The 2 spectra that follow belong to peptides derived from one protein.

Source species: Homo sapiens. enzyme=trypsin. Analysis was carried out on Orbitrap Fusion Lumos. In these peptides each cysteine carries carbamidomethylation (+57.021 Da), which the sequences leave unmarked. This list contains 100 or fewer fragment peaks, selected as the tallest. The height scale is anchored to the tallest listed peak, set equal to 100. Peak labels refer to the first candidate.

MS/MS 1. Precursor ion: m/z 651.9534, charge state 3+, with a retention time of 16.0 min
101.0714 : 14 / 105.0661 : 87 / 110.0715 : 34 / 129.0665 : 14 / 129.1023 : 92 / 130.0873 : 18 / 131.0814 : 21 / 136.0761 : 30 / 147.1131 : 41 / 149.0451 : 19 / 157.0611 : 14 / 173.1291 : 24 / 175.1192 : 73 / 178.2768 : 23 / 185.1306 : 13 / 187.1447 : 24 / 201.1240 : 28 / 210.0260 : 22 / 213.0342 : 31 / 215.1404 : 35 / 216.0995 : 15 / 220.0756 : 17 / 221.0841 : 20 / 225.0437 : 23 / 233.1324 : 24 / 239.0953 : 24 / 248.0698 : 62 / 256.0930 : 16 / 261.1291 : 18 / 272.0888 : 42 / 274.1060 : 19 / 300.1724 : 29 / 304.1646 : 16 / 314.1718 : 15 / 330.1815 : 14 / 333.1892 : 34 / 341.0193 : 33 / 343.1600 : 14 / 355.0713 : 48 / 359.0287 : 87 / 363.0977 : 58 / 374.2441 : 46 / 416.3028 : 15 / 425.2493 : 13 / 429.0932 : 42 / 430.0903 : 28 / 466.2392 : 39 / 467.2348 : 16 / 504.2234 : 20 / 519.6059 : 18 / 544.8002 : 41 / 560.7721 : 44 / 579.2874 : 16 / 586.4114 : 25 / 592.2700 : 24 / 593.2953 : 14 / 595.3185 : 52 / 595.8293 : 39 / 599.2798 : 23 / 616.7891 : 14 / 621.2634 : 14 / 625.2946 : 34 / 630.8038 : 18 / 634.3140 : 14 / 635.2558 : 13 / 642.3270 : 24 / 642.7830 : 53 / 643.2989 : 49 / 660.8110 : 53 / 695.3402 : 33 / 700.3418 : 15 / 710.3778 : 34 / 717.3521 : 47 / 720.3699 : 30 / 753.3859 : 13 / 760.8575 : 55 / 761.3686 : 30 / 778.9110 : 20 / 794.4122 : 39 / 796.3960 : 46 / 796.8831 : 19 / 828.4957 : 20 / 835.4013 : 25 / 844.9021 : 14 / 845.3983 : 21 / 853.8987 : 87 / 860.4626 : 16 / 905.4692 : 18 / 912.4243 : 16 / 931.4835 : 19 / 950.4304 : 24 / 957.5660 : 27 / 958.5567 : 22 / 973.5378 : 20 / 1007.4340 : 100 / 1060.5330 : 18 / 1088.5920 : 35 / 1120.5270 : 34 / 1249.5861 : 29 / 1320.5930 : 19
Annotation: 175.1192 y1 +R | 333.1892 y3 +AS | 592.2700 y6 +SGD | 720.3699 y7 +K | 835.4013 y8 +D | 950.4304 y9 +D | 1007.4340 y10 +G | 504.2234 y10^2 | 1120.5270 y11 +L | 560.7721 y11^2 | 1249.5861 y12 +E | 625.2946 y12^2 | 1320.5930 y13 +A | 660.8110 y13^2 | 717.3521 y14^2 +L | 760.8575 y15^2 +S | 796.3960 y16^2 +A | 853.8987 y17^2 +D | 248.0698 b2 +SC | 363.0977 b3 +D | 216.0995 y4-NH3^2 | 844.9021 y17-H2O^2 | 845.3983 y17-NH3^2 | 220.0756 a2 | 256.0930 internal DAS-H2O | 274.1060 internal DAS | 314.1718 internal LAE
Proposed peptide: SCDASLAELGDDKSGDASR (near certain, 99%)

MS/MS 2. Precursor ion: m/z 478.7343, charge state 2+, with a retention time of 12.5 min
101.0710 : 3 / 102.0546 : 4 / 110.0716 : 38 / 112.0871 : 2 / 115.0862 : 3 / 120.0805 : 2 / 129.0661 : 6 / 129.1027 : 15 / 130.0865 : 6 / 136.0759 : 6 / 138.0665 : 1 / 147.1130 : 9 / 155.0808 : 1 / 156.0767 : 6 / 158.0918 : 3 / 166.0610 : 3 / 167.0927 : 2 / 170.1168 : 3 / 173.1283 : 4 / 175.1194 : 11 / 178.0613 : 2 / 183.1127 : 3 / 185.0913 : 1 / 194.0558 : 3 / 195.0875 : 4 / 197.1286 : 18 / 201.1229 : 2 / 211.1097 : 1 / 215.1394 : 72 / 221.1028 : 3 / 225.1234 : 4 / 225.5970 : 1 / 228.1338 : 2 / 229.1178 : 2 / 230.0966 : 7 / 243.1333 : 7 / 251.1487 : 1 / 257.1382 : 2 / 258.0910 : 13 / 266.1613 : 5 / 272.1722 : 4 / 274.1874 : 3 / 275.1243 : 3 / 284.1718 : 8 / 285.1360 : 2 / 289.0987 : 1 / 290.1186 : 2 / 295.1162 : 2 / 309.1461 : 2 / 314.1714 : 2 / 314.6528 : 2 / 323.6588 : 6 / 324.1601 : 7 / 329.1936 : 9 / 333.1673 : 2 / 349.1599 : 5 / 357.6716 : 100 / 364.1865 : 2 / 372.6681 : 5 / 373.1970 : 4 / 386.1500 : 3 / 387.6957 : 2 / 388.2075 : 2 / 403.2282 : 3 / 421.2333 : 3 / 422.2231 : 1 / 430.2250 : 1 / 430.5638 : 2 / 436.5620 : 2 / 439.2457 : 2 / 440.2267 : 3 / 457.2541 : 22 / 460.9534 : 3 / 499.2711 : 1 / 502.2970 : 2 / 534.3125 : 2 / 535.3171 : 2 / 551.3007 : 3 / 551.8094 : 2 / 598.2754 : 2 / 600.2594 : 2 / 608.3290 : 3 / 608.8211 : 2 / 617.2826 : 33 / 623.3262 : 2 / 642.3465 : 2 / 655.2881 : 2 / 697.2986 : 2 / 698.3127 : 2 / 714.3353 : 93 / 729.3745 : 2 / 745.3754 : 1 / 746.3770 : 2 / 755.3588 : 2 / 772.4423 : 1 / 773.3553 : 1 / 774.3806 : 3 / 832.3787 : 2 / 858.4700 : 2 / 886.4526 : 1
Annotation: 175.1194 y1 +R | 272.1722 y2 +P | 329.1936 y3 +G | 457.2541 y4 +Q | 617.2826 y5 +C | 309.1461 y5^2 | 714.3353 y6 +P | 357.6716 y6^2 | 243.1333 b2 +EI | 158.0918 y1-NH3 | 440.2267 y4-NH3 | 600.2594 y5-NH3 | 349.1599 y6-NH3^2 | 225.1234 b2-H2O | 102.0546 a1 | 215.1394 a2 | 155.0808 internal GP | 230.0966 internal PC-CO | 258.0910 internal PC | 289.0987 internal CQ | 386.1500 internal PCQ | 101.0710 Imm-Q | 112.0871 Imm-R-NH3
Proposed peptide: EIPCQGPR (near certain, 99%)

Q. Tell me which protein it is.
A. A-kinase anchor protein 3 (AKAP3, O75969).

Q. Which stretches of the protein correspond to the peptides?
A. EIPCQGPR (105-112), SCDASLAELGDDKSGDASR (687-705).

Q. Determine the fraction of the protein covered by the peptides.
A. Coverage 3% (27/853 residues).